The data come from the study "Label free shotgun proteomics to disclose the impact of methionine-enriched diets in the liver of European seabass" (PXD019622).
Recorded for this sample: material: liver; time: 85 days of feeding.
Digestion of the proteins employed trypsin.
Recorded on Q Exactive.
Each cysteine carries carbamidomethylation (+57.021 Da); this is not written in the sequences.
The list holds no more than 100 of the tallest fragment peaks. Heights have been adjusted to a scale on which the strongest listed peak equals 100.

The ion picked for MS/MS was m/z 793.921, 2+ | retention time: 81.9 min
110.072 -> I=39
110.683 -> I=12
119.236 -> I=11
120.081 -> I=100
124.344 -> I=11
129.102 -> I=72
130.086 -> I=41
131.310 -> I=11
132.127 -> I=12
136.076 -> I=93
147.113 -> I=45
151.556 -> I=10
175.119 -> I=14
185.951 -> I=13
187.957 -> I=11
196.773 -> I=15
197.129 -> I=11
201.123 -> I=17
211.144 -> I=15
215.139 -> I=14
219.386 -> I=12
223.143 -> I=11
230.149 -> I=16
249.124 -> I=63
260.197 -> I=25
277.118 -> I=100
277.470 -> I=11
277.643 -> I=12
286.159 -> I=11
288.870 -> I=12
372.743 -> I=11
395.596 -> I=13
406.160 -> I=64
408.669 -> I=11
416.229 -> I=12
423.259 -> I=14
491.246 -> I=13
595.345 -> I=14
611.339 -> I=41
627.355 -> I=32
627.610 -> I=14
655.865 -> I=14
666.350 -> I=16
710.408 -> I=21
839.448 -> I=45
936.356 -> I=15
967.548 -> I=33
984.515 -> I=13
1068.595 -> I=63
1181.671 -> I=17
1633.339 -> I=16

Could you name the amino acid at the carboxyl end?
Lysine [K].

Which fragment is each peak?
147.113 -> y1 +K; 260.197 -> y2 +I; 423.259 -> y3 +Y; 611.339 -> y5 +ST; 710.408 -> y6 +V; 839.448 -> y7 +E; 967.548 -> y8 +K; 1068.595 -> y9 +T; 1181.671 -> y10 +I; 655.865 -> y11^2+ +E; 277.118 -> b2 +FE; 406.160 -> b3 +E; 129.102 -> y1-18; 130.086 -> y1-17; 249.124 -> a2; 197.129 -> internal IT-18; 215.139 -> internal IT; 230.149 -> internal TK; 120.081 -> imm. F; 136.076 -> imm. Y

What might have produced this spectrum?
1) FEEITKEVSTYIK, near certain

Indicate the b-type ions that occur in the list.
b2 and b3.

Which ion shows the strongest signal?
The peak at m/z 120.081 is imm. F: the immonium ion of phenylalanine.

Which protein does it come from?
Tr-type G domain-containing protein (LOC127358272, A0A8C4FBU1), residues 167 to 179; number of other genes with the same peptide: 1.